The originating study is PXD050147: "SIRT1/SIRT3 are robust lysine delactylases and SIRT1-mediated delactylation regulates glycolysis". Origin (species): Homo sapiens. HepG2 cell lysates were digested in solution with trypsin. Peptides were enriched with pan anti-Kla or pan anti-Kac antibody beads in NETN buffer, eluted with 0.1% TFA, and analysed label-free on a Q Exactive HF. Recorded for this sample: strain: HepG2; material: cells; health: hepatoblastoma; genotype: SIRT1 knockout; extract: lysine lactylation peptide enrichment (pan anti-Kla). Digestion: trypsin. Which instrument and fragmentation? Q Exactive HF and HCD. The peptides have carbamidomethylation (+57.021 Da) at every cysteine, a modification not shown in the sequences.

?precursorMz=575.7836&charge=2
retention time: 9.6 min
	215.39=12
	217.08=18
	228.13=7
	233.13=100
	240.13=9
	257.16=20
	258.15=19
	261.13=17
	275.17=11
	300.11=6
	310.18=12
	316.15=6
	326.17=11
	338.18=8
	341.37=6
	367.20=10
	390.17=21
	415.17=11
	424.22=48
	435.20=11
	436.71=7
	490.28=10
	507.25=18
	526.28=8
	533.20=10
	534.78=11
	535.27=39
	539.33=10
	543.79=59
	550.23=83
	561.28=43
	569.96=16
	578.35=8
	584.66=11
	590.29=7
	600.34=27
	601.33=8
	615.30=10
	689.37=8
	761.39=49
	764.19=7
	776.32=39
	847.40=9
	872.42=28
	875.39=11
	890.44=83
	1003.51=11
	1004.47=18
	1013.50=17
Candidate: M[+15.9949]IEK[+72.0211]HGGYK [75%]
Precursor neutral mass: 1149.553 Da
Fragment annotation: a_2 = 233.13; b_2 = 261.13; y_2 = 310.18; b_3-CH4SO = 326.17; internal K[+72.0211]H = 338.18; y_3 = 367.20; b_3 = 390.17; internal HGGY = 415.17; y_4 = 424.22; y_7-H2O++ = 436.71; precursor-CH4SO++ = 543.79; y_5 = 561.28; b_4 = 590.29; y_6 = 761.39; y_7-H2O = 872.42; y_7 = 890.44; y_8 = 1003.51